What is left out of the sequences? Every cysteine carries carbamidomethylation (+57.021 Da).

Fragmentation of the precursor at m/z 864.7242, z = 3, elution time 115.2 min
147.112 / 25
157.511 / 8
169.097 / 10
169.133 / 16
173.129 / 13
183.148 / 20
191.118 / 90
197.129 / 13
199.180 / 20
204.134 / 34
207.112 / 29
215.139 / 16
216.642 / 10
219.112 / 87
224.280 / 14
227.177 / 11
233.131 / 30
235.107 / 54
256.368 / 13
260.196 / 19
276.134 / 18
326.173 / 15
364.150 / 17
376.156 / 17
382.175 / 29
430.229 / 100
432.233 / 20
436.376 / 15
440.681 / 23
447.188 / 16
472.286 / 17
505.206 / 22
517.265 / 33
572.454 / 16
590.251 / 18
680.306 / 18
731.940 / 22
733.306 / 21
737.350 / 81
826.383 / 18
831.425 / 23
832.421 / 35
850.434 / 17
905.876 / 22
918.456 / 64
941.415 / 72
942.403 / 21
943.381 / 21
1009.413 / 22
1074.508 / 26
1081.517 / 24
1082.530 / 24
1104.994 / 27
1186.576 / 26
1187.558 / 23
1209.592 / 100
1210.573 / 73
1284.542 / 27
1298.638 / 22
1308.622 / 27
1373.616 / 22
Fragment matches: y1 147.11, b2-CH4SO 197.13, a2 233.13, y2 260.20, b3 376.16, b8 733.31, y7 831.43, y8 918.46, b10 1009.41, y9 1081.52, y11 1209.59, b12 1284.54, y12 1308.62
Call: M(ox)LDGTAGAM(ox)EFQVGAYSDENNVIK
Conf.: 90%
Next best: none
Molecular formula: C109H170N28O41S2 | Monoisotopic mass: 2591.1520 Da | Bond coverage: 10 of 23 | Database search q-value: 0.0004 | Observed mass: 2591.151 Da | Stretches of unproven order: M1-D3, G4-A8, M9-E10, F11-Q12, G14-A15, D18-V22

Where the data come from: Experimental condition: organism: Bdellovibrio bacteriovorus; material: cells; extract: whole cell extract; method: Q Exactive, HCD, 120 min gradient. Proteolytic enzyme: trypsin. Which fragmentation method? HCD.